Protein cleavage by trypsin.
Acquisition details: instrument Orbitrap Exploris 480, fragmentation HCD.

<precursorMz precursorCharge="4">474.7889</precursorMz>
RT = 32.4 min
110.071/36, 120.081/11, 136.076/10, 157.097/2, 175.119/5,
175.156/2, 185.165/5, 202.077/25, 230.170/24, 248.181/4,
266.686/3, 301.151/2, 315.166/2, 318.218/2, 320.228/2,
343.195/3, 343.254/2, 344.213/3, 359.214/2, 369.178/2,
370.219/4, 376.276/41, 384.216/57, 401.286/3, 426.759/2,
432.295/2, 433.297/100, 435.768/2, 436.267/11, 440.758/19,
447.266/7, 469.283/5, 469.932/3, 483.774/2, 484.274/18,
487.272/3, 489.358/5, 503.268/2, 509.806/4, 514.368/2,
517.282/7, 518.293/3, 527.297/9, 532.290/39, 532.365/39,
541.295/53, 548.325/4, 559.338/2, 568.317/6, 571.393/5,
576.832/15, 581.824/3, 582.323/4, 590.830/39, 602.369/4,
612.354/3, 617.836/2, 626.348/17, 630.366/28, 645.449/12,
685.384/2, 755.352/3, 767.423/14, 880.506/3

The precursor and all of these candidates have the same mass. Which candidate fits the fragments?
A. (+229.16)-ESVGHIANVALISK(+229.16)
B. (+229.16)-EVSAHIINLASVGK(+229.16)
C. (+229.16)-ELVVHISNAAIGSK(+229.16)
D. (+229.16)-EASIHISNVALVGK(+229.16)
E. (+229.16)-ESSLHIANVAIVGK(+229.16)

Candidate D. Matched fragment ions of the b and y series: 2 for A, 5 for B, 2 for C, 16 for D and 10 for E.

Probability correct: 99%
Annotation:
m/z 110.07: immonium H
m/z 157.10: internal VG
m/z 230.17: whole tag
m/z 266.69: y3++
m/z 301.15: internal SNV
m/z 315.17: internal ISN
m/z 359.21: b1
m/z 376.28: y1
m/z 384.22: b5++
m/z 433.30: y2
m/z 440.76: b6++
m/z 484.27: b7++
m/z 517.28: b3
m/z 532.29: b8-H2O++
m/z 532.37: y3
m/z 541.30: b8++
m/z 581.82: b9-H2O++
m/z 590.83: b9++
m/z 602.37: a4
m/z 612.35: b4-H2O
m/z 617.84: b10-NH3++
m/z 626.35: b10++
m/z 630.37: b4
m/z 645.45: y4
m/z 767.42: b5
m/z 880.51: b6